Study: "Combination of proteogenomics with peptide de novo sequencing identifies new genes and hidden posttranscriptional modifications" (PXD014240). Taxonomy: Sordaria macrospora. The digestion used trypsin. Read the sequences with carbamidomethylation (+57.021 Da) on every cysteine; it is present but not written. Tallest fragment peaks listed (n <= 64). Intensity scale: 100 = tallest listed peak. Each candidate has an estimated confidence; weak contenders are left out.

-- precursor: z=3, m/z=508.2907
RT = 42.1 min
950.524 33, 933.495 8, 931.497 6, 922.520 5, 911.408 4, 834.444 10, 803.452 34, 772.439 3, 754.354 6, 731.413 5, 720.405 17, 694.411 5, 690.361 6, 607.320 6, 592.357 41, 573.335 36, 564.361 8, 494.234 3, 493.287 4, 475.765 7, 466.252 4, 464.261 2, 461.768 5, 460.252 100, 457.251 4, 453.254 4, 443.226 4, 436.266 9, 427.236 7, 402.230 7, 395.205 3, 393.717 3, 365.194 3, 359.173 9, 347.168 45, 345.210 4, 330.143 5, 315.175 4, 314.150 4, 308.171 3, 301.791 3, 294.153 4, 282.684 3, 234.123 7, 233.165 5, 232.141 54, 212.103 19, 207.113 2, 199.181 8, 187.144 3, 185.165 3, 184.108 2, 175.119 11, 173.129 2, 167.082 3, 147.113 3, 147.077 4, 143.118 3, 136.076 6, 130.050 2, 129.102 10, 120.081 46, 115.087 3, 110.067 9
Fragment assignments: 120.081 imm F, 175.119 y1, 184.108 PN-CO internal, 212.103 PN internal, 232.141 y2, 308.171 GIH internal, 330.143 y3-NH3, 345.210 b7^2, 347.168 y3, 359.173 PNF internal, 365.194 GIHG internal, 393.717 b8-NH3^2, 402.230 b8^2, 436.266 b4, 443.226 y4-NH3, 460.252 y4, 466.252 y8^2, 475.765 b9^2, 493.287 b5, 564.361 a6, 573.335 y5, 592.357 b6, 720.405 y6, 803.452 b8, 834.444 y7, 931.497 y8, 933.495 b9-NH3, 950.524 b9
Top hit: KGIHGVPNFIIN(deam)GR - 0.90
Modified residues: deamidation on N12 | Mass error: +5.7 ppm | Bond coverage: 10 of 13 | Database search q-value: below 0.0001 | Taxon: Sordaria macrospora | Precursor neutral mass: 1521.850 Da